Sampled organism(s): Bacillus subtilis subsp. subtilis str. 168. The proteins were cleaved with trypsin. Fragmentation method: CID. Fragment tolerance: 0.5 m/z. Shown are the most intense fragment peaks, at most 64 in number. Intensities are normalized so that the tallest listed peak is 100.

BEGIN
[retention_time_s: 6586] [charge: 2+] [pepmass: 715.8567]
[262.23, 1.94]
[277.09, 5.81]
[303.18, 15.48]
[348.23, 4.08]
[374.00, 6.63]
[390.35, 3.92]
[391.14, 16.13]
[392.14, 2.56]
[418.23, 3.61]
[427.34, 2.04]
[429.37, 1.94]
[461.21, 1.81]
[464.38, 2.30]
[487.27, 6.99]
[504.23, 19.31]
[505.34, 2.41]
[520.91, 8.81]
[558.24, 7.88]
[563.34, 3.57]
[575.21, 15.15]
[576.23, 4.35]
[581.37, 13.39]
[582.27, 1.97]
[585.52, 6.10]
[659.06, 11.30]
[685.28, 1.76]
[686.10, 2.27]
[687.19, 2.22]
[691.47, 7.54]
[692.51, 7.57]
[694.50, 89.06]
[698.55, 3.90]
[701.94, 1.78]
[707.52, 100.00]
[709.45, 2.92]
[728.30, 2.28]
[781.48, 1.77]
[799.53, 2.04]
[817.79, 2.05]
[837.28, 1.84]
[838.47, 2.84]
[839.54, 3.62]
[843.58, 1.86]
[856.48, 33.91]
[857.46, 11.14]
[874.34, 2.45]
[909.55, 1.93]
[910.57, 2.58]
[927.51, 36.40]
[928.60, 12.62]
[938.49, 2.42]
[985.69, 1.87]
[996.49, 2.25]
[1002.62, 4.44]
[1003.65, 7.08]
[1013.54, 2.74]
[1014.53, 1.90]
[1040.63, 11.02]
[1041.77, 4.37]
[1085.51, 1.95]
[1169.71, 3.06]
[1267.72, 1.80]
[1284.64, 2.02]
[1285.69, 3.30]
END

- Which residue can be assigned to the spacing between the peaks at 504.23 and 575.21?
  Here the gap is 70.98, a match for alanine (A) with its residue mass of 71.04.

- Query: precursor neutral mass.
  First m/z − 1.00728, then × 2: 1429.699 Da.

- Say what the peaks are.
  [(303.18, "y2"), (418.23, "y3"), (581.37, "y4"), (709.45, "y5"), (856.48, "y6"), (927.51, "y7"), (464.38, "y7++"), (1040.63, "y8"), (520.91, "y8++"), (1169.71, "y9"), (585.52, "y9++"), (659.06, "y10++"), (391.14, "b3"), (504.23, "b4"), (575.21, "b5"), (1013.54, "b8"), (1284.64, "b10"), (563.34, "y4-H2O"), (691.47, "y5-H2O"), (838.47, "y6-H2O"), (487.27, "b4-NH3"), (996.49, "b8-NH3"), (392.14, "b3 iso1"), (505.34, "b4 iso1"), (576.23, "b5 iso1"), (582.27, "y4 iso1"), (857.46, "y6 iso1"), (928.60, "y7 iso1"), (1014.53, "b8 iso1"), (1041.77, "y8 iso1")]

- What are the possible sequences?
  [Carbamyl]-AFELAFQYDRK
Confidence: highly likely, 90%

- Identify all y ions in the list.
  y2, y3, y4, y5, y6, y7, y8, y9 and y10.

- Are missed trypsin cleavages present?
  1: after R10.